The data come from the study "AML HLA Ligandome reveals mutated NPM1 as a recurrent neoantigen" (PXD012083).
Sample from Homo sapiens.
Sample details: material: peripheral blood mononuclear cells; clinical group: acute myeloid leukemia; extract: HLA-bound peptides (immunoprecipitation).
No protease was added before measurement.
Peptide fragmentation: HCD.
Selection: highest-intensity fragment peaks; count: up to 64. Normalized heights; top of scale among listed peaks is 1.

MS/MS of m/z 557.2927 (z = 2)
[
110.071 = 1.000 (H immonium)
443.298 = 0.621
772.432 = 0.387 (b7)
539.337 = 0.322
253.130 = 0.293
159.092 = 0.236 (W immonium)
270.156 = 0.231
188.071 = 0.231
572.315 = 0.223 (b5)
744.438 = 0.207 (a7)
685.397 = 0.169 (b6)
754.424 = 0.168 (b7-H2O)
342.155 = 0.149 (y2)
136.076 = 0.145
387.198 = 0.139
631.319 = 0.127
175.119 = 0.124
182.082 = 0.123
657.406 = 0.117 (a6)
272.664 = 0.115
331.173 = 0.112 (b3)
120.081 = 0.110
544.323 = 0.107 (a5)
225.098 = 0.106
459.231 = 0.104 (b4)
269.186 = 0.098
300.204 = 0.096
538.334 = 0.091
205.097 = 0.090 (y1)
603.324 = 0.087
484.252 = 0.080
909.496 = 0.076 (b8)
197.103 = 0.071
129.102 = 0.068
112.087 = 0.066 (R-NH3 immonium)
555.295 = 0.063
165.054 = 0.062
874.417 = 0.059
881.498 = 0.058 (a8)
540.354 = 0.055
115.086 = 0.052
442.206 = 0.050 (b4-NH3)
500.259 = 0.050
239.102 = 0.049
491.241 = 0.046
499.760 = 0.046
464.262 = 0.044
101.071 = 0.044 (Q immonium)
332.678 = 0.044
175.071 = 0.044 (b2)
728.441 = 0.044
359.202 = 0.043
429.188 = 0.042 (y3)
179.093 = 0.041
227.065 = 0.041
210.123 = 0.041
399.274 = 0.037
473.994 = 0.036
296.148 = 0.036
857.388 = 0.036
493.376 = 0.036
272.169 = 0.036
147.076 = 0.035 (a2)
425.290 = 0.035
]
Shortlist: {"SSRQIISHW": "confident, 99%"}
Chemical formula: C49H76N16O14; Calculated monoisotopic mass: 1112.5727 Da; Share of listed intensity explained: 45%; Neutral mass: 1112.571 Da; Residues the ladder does not order: none